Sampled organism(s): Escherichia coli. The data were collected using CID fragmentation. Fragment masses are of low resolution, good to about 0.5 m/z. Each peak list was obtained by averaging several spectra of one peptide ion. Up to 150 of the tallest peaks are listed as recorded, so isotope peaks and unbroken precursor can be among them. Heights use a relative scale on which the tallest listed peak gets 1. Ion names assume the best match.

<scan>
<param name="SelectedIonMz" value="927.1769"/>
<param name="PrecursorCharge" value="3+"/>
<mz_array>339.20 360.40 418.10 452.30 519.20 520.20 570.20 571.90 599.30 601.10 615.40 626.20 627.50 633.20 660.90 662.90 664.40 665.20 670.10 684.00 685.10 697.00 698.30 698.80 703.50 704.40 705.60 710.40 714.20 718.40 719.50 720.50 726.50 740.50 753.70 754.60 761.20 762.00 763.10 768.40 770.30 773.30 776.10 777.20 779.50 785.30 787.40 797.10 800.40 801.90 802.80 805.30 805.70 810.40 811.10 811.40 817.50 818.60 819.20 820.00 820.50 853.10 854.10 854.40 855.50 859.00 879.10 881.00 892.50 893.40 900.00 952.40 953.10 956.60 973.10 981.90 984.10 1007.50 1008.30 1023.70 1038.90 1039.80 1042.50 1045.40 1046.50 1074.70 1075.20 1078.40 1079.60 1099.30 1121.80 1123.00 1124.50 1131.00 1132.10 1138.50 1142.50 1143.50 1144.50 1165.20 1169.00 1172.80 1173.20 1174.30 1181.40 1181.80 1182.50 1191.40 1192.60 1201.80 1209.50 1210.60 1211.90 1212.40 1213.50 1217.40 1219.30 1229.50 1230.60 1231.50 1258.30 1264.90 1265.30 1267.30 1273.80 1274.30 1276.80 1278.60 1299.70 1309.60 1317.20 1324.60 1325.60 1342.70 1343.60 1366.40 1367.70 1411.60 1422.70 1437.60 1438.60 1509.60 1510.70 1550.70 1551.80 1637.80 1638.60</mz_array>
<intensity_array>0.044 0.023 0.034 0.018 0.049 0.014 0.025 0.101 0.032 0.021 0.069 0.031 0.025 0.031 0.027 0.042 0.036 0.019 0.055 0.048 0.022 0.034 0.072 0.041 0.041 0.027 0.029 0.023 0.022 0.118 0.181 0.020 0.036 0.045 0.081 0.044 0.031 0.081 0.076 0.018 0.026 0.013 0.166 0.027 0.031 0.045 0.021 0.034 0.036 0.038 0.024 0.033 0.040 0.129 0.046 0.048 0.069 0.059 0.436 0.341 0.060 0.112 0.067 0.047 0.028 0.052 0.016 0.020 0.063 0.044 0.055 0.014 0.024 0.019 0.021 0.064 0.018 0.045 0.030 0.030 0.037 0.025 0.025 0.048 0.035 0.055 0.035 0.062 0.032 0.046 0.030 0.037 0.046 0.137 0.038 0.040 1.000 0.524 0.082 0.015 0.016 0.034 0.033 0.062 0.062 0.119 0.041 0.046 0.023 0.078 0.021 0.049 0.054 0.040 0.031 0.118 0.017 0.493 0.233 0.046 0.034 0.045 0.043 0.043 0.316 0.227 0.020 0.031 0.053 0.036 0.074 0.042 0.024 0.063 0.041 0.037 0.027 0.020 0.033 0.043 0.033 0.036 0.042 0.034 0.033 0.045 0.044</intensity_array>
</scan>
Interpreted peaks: 418.10 y4, 519.20 y5 +T, 817.50 y8 +NAL, 1045.40 y10 +DL, 1142.50 y11 +P, 571.90 y11 2+, 1229.50 y12 +S, 1342.70 y13 +L, 570.20 b5, 1138.50 b10, 1437.60 b13 +IDA, 719.50 b13 2+, 1550.70 b14 +L, 776.10 b14 2+, 1637.80 b15 +S, 819.20 b15 2+, 1131.00 b21 2+, 1181.80 b22 2+ +T, 1217.40 b23 2+ +A, 1273.80 b24 2+ +I, 810.40 b15-H2O 2+, 520.20 y5 isotope, 1046.50 y10 isotope, 1143.50 y11 isotope, 1230.60 y12 isotope, 1343.60 y13 isotope, 1438.60 b13 isotope, 1551.80 b14 isotope
Leading candidate: VM[Oxidation]IPLKPEVDIDALSPDLNALTAISK (confidence 0.99)
PTMs: oxidation on M2
Formula: C124H211N29O40S
Source protein: Uncharacterized isomerase YddE (yddE, P37757)
Residues: 164-189
Order not fixed by the main ion series: V1-L5, K6-D10, I11-A13, D17-L18, N19-L21, S25-K26